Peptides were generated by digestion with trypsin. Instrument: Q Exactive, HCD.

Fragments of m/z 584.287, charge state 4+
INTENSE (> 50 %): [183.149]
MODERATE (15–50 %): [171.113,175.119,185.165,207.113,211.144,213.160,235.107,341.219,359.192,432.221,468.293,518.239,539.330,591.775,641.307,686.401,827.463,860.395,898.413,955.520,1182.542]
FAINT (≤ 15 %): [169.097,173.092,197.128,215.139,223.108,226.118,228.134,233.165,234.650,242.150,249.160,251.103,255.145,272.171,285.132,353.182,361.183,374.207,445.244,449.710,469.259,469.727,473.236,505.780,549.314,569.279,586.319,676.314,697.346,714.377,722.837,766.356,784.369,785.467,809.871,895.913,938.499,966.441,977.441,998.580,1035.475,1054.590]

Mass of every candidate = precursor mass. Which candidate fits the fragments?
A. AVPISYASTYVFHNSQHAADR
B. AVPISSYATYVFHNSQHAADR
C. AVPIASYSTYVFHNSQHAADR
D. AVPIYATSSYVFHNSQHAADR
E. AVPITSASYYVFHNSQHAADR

Which one? D, AVPIYATSSYVFHNSQHAADR.

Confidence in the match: confident
Explained peaks:
171.113 b(2)
175.119 y(1)
361.183 y(3)
374.207 PIY internal
432.221 y(4)
445.244 PIYA internal
449.710 y(8)^2
518.239 y(9)^2
569.279 y(5)
591.775 y(10)^2
641.307 y(11)^2
722.837 y(12)^2
766.356 y(13)^2
784.369 y(7)
809.871 y(14)^2
860.395 y(15)^2
895.913 y(16)^2
898.413 y(8)
977.441 y(17)^2
1035.475 y(9)
1182.542 y(10)